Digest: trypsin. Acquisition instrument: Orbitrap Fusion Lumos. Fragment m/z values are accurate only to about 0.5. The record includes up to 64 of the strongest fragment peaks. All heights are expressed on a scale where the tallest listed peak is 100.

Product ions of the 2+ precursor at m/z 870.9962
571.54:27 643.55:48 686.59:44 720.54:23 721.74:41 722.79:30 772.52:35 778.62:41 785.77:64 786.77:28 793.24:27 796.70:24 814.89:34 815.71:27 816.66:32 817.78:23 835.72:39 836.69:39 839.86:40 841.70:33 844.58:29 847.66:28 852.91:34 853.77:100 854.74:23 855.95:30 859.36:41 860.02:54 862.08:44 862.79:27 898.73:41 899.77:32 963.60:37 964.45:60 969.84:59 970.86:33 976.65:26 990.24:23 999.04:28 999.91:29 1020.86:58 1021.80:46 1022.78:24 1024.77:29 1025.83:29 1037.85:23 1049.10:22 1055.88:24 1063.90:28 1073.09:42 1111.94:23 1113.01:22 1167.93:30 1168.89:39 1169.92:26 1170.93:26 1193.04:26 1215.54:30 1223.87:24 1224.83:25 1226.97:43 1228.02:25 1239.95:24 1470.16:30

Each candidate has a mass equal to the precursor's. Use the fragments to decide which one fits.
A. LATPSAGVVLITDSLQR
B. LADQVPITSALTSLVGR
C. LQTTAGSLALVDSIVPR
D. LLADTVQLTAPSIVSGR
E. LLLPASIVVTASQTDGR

Option C, LQTTAGSLALVDSIVPR. The matched b and y ions number 4 for A, 4 for B, 12 for C, 5 for D and 2 for E.

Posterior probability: 99%
Assignments:
y(5)	571.54
y(6)	686.59
b(8)	772.52
y(7)	785.77
y(7) M+1	786.77
y(16)^2+	814.89
precursor-18^2+	862.08
y(8)	898.73
y(9)	969.84
y(9) M+1	970.86
b(11)-18	1037.85
b(11)	1055.88
b(12)	1170.93
y(12)	1226.97
y(12) M+1	1228.02
b(13)-18	1239.95
b(15)	1470.16